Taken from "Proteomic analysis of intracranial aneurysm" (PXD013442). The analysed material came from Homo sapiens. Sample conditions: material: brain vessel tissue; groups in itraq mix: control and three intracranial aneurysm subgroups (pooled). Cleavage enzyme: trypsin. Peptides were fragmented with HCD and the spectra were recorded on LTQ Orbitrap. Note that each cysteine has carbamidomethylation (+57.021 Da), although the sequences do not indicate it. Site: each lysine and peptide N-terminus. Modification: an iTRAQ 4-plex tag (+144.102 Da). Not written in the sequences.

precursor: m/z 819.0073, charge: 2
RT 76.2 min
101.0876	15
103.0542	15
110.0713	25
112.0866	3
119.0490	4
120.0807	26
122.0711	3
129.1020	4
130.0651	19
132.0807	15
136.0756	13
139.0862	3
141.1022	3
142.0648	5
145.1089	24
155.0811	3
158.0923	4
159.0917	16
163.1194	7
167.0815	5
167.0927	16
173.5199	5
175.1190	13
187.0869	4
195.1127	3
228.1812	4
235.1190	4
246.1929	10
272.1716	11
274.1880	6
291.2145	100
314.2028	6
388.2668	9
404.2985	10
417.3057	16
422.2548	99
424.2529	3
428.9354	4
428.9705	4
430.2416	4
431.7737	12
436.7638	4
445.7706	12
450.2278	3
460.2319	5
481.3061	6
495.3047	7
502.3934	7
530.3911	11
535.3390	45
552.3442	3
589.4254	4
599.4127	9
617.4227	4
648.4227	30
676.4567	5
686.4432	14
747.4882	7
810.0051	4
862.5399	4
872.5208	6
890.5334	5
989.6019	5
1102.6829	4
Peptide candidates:
#1 KLSSWVLLMK | very high, 99%
Chemical formula: C69[13C]9H133N16[15N]3O16S
Precursor mass error: -6.8 ppm
Share of listed intensity explained: 58%
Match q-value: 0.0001
Source protein: Alpha-1-antitrypsin (SERPINA1, P01009)
Location: 258-267
Order not shown by the fragments: S4-W5
Fragment ions:
291.2145	y1
422.2548	y2
535.3390	y3
648.4227	y4
145.1089	tag ion
159.0917	W immonium
417.3057	b1
686.4432	b4-18
445.7706	b5^2+
530.3911	b2
599.4127	b3-18
747.4882	y5
495.3047	b6^2+
502.3934	a2
274.1880	y1-17
872.5208	b5-18
890.5334	b5
989.6019	b6
810.0051	prec-18^2+
1102.6829	b7
862.5399	a5
617.4227	b3
436.7638	b5-18^2+
589.4254	a3